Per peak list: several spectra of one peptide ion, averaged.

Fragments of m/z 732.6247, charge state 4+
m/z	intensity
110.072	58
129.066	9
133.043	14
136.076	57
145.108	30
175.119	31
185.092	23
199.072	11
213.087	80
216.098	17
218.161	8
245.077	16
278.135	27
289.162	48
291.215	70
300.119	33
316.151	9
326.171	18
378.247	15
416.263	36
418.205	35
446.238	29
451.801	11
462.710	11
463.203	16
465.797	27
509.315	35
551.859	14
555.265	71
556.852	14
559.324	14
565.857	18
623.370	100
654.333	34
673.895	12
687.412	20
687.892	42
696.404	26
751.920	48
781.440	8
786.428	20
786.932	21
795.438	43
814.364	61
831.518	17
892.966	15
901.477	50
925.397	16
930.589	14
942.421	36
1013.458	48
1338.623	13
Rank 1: [iTRAQ4plex]-TAEIK[iTRAQ4plex]VSIDEQSPDIAQC[Carbamidomethyl]VHENR 99%
Modifications: an iTRAQ 4-plex tag on the N-terminus, an iTRAQ 4-plex tag on K5 and carbamidomethylation on C18
Bond coverage: 19 of 22
Residues whose order the peaks leave open: T1-E3, P13-D14
Assignments: imm H (110.072), imm C(cam) (133.043), tag ion (145.108), y1 (175.119), internal-SP (185.092), internal-PD (213.087), internal-QS (216.098), a1 (218.161), internal-DE (245.077), y4++ (278.135), y2 (289.162), internal-SPD (300.119), internal-SID (316.151), internal-PDI (326.171), b5++ (416.263), y3 (418.205), b3 (446.238), y7-H2O++ (462.710), y7-NH3++ (463.203), b6++ (465.797), b7++ (509.315), y4 (555.265), b8-H2O++ (556.852), b4 (559.324), b8++ (565.857), b9++ (623.370), y5 (654.333), b10++ (687.892), b11++ (751.920), b12-H2O++ (786.428), b12-H2O++ isotope (786.932), b12++ (795.438), y6 (814.364), b5 (831.518), b14-NH3++ (892.966), b14++ (901.477), y7-NH3 (925.397), b6 (930.589), y7 (942.421), y8 (1013.458), y11 (1338.623)

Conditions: The biological source of the sample is Plasmodium falciparum. Fragment ions were generated by HCD.